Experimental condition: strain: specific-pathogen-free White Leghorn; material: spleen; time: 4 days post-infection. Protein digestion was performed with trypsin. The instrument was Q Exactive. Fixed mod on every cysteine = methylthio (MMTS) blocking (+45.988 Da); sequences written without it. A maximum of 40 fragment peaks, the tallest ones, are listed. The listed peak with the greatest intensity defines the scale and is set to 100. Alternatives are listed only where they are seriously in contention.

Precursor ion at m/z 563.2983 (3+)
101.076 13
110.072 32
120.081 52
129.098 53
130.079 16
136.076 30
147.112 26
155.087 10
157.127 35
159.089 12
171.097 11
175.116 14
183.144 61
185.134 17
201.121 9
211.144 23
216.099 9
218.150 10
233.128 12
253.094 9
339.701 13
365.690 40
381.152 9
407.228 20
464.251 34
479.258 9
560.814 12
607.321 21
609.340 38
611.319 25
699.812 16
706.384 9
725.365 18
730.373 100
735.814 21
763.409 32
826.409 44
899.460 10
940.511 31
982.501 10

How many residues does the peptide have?
Length: 15 residues.

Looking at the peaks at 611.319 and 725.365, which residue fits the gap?
It works out to 114.046, which fits asparagine (N) (residue mass 114.043).

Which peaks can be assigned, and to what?
y1 +K at 147.112, y3 +PY at 407.228, y4 +G at 464.251, y5 +F at 611.319, y6 +N at 725.365, y7 +T at 826.409, y9 +GV at 982.501, b4 at 479.258, b5 +Q at 607.321, b6 +V at 706.384, b7 +G at 763.409, int(HDQ) at 381.152, H immonium at 110.072, F immonium at 120.081, Y immonium at 136.076

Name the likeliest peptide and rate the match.
LLHDQVGVTNFGPYK (confident)